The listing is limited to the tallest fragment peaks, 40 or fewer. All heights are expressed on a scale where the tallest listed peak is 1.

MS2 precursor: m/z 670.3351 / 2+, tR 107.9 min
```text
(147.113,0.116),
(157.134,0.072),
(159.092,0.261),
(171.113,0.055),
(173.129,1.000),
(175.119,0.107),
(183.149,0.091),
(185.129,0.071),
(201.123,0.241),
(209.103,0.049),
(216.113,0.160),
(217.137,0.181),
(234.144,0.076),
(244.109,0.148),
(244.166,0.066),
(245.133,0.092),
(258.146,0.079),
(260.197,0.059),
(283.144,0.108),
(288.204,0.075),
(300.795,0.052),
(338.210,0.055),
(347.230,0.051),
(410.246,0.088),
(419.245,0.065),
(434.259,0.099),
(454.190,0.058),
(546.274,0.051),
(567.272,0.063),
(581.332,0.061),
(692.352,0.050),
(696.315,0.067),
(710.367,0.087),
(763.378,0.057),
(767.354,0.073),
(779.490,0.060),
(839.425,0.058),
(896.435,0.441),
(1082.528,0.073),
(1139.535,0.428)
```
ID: SIGWGEEFSLSK, 0.90
Chemical formula: C61H90N14O20
Intensity explained: 68%
Bond coverage: 10 of 11
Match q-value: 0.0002
Peak assignments:
- y_1, 147.113
- y_2, 234.144
- y_3, 347.230
- y_4, 434.259
- y_5, 581.332
- y_6, 710.367
- y_7, 839.425
- y_8, 896.435
- y_9, 1082.528
- y_10, 1139.535
- b_2, 201.123
- b_3, 258.146
- y_6-H2O, 692.352
- a_2, 173.129
- int IG, 171.113
- int GW-CO, 216.113
- int GW, 244.109
- W immonium, 159.092
Further peaks fit a co-eluting peptide: HAMNLEAVNTYEGTHDIHALILGR, 4+, precursor 669.59. Ions: y_1 175.119, b_2 209.103, b_4 454.190, b_5 567.272, b_6 696.315, b_7 767.354, y_7 779.490

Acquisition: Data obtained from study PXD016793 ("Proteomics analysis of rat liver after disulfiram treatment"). In terms of species, the sample is from Rattus norvegicus. The sample: strain: Sprague-Dawley; material: liver; treatment: disulfiram; dose: 100 mg/kg body weight; medium: standard diet; time: 12 weeks. The digestion used trypsin. For these measurements the instrument was Q Exactive and fragmentation was done by HCD.